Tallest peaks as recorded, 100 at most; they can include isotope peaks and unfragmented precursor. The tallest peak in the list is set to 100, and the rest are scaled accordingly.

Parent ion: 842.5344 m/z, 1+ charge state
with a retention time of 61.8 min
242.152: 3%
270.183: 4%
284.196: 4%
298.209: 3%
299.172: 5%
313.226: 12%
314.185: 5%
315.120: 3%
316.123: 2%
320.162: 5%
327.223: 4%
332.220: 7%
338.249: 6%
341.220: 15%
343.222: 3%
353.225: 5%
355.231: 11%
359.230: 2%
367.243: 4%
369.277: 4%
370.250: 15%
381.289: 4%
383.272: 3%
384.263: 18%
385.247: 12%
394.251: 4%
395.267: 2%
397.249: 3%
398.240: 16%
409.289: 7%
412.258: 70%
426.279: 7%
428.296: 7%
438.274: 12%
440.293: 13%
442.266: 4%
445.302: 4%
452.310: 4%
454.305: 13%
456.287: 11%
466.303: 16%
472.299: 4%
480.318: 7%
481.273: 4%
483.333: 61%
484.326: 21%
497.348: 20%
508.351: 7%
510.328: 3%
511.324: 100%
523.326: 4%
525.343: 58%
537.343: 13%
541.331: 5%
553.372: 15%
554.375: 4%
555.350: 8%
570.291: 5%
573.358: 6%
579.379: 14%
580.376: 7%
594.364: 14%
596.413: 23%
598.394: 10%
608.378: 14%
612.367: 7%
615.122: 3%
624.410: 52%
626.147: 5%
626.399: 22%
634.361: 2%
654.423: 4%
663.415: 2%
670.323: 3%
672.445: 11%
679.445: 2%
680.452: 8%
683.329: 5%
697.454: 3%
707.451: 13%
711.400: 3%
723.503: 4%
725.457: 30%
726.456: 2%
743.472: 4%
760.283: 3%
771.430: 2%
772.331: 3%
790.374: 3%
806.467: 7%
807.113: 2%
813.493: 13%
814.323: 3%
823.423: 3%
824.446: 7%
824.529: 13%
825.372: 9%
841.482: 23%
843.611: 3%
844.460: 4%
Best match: VAVAGLLTV
Match confidence: good, 95%
Competing matches: -
PTMs: none
Molecular formula: C39H71N9O11
Calculated monoisotopic mass: 841.5273 Da
Precursor mass error: -0.2 ppm
Share of listed intensity explained: 40%
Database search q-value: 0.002
Protein match: 26S proteasome non-ATPase regulatory subunit 2 (PSMD2, Q13200)
Species: Homo sapiens
Measured neutral mass: 841.527 Da
Order not fixed by the main ion series: A2-V3
Fragment assignments: [(242.152, "int(AVA)"), (270.183, "b3"), (284.196, "int(GLL)"), (299.172, "int(AVAG)"), (313.226, "a4"), (332.220, "y3"), (341.220, "b4"), (355.231, "int(AGLL)"), (370.250, "a5"), (385.247, "int(GLLT)"), (398.240, "b5"), (445.302, "y4"), (483.333, "a6"), (511.324, "b6"), (555.350, "y6-H2O"), (573.358, "y6"), (596.413, "a7"), (624.410, "b7"), (654.423, "y7-H2O"), (697.454, "a8"), (707.451, "b8-H2O"), (725.457, "b8"), (726.456, "b8 M+1"), (743.472, "y8"), (824.529, "p-H2O")]

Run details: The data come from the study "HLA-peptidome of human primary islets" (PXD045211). Taxonomy: Homo sapiens. Experimental condition: material: pancreatic islets; clinical group: non-diabetic donor; treatment: none (untreated); extract: HLA class I-bound peptides (W6/32 immunoprecipitation). These peptides were analyzed without prior protease digestion. Data acquired on timsTOF SCP.